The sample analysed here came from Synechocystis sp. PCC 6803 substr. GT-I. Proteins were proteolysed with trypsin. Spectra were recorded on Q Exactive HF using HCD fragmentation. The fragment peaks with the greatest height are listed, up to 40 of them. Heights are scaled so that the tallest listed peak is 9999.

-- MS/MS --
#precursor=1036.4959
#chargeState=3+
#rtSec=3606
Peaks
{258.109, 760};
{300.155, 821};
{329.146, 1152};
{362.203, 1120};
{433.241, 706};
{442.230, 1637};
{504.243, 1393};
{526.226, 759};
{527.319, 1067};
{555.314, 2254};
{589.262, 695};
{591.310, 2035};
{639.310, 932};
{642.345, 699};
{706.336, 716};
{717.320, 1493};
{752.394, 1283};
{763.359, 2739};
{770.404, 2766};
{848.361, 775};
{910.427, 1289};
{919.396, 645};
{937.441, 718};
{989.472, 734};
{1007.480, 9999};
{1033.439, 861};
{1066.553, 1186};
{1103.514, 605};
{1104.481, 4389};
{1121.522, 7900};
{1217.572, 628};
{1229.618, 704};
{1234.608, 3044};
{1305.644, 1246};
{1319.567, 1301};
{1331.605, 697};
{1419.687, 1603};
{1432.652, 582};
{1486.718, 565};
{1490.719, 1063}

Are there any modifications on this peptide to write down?
No, nothing to report.

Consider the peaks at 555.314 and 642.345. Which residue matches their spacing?
The separation is 87.031, consistent with serine (S) at residue mass 87.032.

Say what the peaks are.
362.203: y3+ | 433.241: y4+ | 591.310: y6+ | 706.336: y7+ | 763.359: y8+ | 910.427: y9+ | 1007.480: y10+ | 504.243: y10++ | 1121.522: y11+ | 1234.608: y12+ | 1305.644: y13+ | 1419.687: y14+ | 1490.719: y15+ | 329.146: b4+ | 442.230: b5+ | 555.314: b6+ | 642.345: b7+ | 770.404: b8+ | 1066.553: b11+ | 1229.618: b12+ | 1486.718: b14+ | 989.472: y10-H2O+ | 1103.514: y11-H2O+ | 1217.572: y12-NH3+ | 752.394: b8-H2O+ | 527.319: a6+ | 258.109: int. EQ | 300.155: int. GEL | 589.262: int. PQAYE | 717.320: int. PQAYEQ

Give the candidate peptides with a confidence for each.
AAGELLSQPQAYEQMANAINPFGDGTASQK [confident]